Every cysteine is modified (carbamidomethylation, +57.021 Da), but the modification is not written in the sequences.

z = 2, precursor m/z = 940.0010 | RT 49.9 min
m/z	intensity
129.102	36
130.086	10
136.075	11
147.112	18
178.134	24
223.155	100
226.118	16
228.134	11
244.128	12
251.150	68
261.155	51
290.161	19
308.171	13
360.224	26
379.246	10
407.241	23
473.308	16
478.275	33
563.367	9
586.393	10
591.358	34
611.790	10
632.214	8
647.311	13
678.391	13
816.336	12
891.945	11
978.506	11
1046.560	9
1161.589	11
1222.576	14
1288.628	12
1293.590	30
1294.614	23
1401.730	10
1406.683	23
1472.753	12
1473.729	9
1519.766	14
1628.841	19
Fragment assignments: 147.112 -> y1, 261.155 -> y2, 360.224 -> y3, 473.308 -> y4, 586.393 -> y5, 1288.628 -> y12, 1401.730 -> y13, 1472.753 -> y14, 1628.841 -> y16, 251.150 -> b2, 308.171 -> b3, 407.241 -> b4, 478.275 -> b5, 591.358 -> b6, 678.391 -> b7, 978.506 -> b10, 1222.576 -> b12, 611.790 -> b12++, 1293.590 -> b13, 647.311 -> b13++, 1406.683 -> b14, 1519.766 -> b15, 129.102 -> y1-H2O, 130.086 -> y1-NH3, 244.128 -> y2-NH3, 290.161 -> b3-H2O, 223.155 -> a2, 379.246 -> a4, 563.367 -> a6, 228.134 -> internal GVA
Proposed sequence: HIGVAISGNEEDALLVNK 99%
PTMs: none; Error: +1.5 ppm; Matched intensity: 83%; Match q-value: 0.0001; Protein's organism: Escherichia coli; Measured neutral mass: 1877.987 Da; Residues whose order the peaks leave open: H1-I2, G8-E10, E11-D12

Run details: Sample source (organism): Escherichia coli. The enzyme used for digestion was trypsin. The fragmentation method was HCD, and the measurements were made on Q Exactive.